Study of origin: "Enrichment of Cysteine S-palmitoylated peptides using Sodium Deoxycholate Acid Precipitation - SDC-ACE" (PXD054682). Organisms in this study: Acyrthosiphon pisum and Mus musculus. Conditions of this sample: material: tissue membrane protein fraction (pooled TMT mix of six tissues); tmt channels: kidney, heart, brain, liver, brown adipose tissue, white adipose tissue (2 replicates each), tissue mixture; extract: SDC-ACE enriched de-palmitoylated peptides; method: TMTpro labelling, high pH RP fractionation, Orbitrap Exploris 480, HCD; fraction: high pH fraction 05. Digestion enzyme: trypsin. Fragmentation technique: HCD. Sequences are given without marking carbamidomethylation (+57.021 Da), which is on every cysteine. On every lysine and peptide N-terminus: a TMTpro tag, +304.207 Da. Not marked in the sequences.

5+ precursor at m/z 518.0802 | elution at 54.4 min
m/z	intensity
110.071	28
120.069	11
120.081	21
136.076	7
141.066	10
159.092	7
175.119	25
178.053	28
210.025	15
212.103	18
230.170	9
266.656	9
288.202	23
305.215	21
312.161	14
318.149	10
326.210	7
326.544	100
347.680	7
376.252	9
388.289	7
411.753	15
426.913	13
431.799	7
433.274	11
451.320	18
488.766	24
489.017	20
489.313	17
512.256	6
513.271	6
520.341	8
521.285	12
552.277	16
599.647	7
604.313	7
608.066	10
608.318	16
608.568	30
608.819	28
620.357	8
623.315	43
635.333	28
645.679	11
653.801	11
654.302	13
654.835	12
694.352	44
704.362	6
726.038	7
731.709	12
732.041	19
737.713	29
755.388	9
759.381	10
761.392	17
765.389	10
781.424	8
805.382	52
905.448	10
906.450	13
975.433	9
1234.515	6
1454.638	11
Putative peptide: AGSDSFRPGEWDDRKVR, probability 99%
Modified residues: only the fixed ones | Elemental formula: C100[13C]14H178N30[15N]4O34 | Monoisotopic mass: 2585.3596 Da | Error: +1.9 ppm | Bond coverage: 8 of 16 | Protein's organism: Mus musculus | Observed mass: 2585.365 Da | Residues whose order the peaks leave open: S3-D4, S5-R7, P8-E10, W11-D12, R14-V16
Assigned peaks:
| m/z | ion |
|---|---|
| 175.119 | y1 |
| 431.799 | y4^2 |
| 288.202 | y4^3 |
| 489.313 | y5^2 |
| 326.544 | y5^3 |
| 426.913 | y7^3 |
| 781.424 | y10^2 |
| 521.285 | y10^3 |
| 737.713 | y16^3 |
| 376.252 | b1 |
| 433.274 | b2 |
| 635.333 | b4 |
| 513.271 | b7^2 |
| 654.835 | b10^2 |
| 805.382 | b12^2 |
| 120.081 | F immonium |
| 159.092 | W immonium |
| 305.215 | whole tag |